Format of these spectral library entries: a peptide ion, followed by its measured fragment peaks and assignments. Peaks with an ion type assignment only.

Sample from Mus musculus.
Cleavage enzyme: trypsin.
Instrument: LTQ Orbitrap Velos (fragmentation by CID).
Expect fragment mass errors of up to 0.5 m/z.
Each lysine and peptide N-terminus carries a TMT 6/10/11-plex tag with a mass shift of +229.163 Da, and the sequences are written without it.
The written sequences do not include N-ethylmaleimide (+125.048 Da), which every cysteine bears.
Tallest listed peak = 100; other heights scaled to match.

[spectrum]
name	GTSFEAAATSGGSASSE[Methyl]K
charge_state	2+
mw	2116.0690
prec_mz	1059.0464
m/z        I          assignment
376.27     20.5       y1
475.18     14.4       b3
519.35     17.3       y2
606.38     27.7       y3
622.40     26.9       b4
693.33     34.0       y4
694.39     10.4       y4 isotope
723.31     24.5       a5
751.36     94.0       b5
752.45     14.9       b5 isotope
764.37     23.7       y5
794.41     13.4       a6
822.36     86.9       b6
823.28     15.8       b6 isotope
851.38     15.1       y6
893.40     94.9       b7
894.37     23.0       b7 isotope
908.40     20.7       y7
936.47     15.2       a8
964.45     95.8       b8
1049.97    72.5       parent-H2O++
1052.41    24.4       y9
1065.54    13.2       b9
1134.47    17.1       b10-H2O
1152.59    23.3       b10
1153.51    100.0      y10
1154.44    27.2       y10 isotope
1206.59    12.9       y11-H2O
1224.57    83.8       y11
1225.59    25.6       y11 isotope
1266.57    14.8       b12
1295.62    74.9       y12
1296.62    11.6       y12 isotope
1353.57    13.9       b13
1366.60    78.6       y13
1367.69    18.6       y13 isotope
1424.55    16.1       b14
1495.62    26.9       y14
1496.71    10.2       y14 isotope
1511.66    15.4       b15
1642.74    12.7       y15
1729.71    16.5       y16
1741.74    14.3       b17
Conf.: strong

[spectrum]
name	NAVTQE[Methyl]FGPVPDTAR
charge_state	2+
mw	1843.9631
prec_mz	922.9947
m/z        I          assignment
347.16     100.0      y3
415.28     66.1       b2
514.22     97.8       b3
559.31     96.6       y5
615.33     50.1       b4
743.47     61.9       b5
755.43     55.7       y7
812.42     96.6       y8
886.48     99.3       b6
914.77     97.9       parent-NH3++
959.46     68.5       y9
1033.47    80.2       b7
1090.64    51.5       b8
1286.80    77.5       b10
1331.59    73.9       y12
1498.74    60.5       b12
1501.72    51.5       y14
1502.67    52.6       y14 isotope
Conf.: strong